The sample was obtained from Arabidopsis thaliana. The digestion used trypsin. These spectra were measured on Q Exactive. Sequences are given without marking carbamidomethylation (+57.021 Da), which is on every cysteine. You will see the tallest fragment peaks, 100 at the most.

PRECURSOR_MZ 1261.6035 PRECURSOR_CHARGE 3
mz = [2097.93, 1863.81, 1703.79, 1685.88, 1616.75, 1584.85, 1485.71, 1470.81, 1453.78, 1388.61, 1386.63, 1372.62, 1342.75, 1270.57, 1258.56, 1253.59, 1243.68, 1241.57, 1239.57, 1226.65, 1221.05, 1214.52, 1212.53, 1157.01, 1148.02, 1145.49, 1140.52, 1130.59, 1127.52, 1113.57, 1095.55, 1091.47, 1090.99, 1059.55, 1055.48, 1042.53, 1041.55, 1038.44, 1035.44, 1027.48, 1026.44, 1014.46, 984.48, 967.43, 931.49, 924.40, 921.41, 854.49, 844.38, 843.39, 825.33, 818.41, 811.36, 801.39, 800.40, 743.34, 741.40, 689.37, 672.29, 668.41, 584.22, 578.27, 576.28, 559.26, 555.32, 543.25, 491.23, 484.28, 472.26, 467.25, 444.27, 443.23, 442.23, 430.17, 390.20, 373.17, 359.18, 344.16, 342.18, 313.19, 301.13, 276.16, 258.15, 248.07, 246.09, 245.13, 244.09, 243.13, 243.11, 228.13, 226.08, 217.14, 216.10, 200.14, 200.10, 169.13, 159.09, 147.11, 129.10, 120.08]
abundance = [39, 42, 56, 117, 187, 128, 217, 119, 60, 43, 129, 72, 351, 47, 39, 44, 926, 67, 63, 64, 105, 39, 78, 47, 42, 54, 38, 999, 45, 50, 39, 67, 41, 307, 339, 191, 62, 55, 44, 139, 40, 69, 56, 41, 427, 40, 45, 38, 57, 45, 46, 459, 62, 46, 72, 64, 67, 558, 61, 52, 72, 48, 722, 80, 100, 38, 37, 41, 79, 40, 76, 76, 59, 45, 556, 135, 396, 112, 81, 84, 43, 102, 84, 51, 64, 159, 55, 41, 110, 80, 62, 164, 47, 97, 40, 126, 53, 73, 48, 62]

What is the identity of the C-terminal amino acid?
K, that is, lysine.

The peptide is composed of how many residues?
Its length is 33 residues.

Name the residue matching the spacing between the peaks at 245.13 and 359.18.
The peaks are 114.05 apart, matching asparagine (N) with residue mass 114.04.

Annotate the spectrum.
147.11 [y1], 276.16 [y2], 390.20 [y3], 576.28 [y4], 689.37 [y5], 818.41 [y6], 931.49 [y7], 1059.55 [y8], 1130.59 [y9], 1243.68 [y10], 1342.75 [y11], 1470.81 [y12], 1584.85 [y13], 1685.88 [y14], 245.13 [b2], 359.18 [b3], 472.26 [b4], 1055.48 [b10], 1239.57 [b12], 1386.63 [b13], 1485.71 [b14], 1616.75 [b15], 1703.79 [b16], 1863.81 [b17], 2097.93 [b19], 1157.01 [b21++], 1221.05 [b22++], 1270.57 [b23++], 129.10 [y1-H2O], 258.15 [y2-H2O], 373.17 [y3-NH3], 559.26 [y4-NH3], 800.40 [y6-H2O], 801.39 [y6-NH3], 1041.55 [y8-H2O], 1042.53 [y8-NH3], 1113.57 [y9-NH3], 1226.65 [y10-NH3], 1453.78 [y12-NH3], 672.29 [b6-NH3], 843.39 [b8-H2O], 844.38 [b8-NH3], 1090.99 [b20-H2O++], 1091.47 [b20-NH3++], 1212.53 [b22-NH3++], 217.14 [a2], 444.27 [a4], 1027.48 [a10], 200.10 [AQ internal], 200.14 [NL-CO internal], 216.10 [TN internal], 226.08 [NE-H2O internal], 228.13 [NL internal], 243.11 [NQ internal], 243.13 [LE internal], 244.09 [NE internal], 246.09 [MN internal], 248.07 [SC internal], 301.13 [WN internal], 313.19 [IAQ internal], 342.18 [NQV internal], 344.16 [TNQ internal], 442.23 [AQLE internal], 443.23 [TNQV internal], 484.28 [QLEL internal], 491.23 [FTNQ internal], 120.08 [Imm-F], 159.09 [Imm-W]

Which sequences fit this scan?
LMNLGCATGHPSFVMSCSFTNQVIAQLELWNEK
Assignment confidence: secure, 99%

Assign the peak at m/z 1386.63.
m/z 1386.63 is b13: the first 13 residues (LMNLGCATGHPSF), charge 1+.

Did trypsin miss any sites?
None were missed.

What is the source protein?
Adenosylhomocysteinase 1 (SAHH1, O23255), residues 395 to 427; it is shared, with other genes numbering 3.